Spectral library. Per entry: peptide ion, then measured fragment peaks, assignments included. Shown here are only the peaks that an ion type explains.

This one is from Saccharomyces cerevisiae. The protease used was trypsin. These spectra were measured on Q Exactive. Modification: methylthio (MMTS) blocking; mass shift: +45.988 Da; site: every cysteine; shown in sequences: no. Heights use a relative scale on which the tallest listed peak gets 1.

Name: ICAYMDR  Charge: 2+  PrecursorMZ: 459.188
804.28 [0.16] "y6"
655.28 [0.22] "y5"
584.25 [0.07] "y4"
263.09 [0.05] "b2"
235.09 [0.16] "a2"
175.12 [0.19] "y1"
136.08 [0.21] "imm. Y"
112.09 [0.06] "imm. R-NH3"
104.05 [0.03] "imm. M"
86.10 [1.00] "imm. L/I"
Confidence: fairly confident, 95%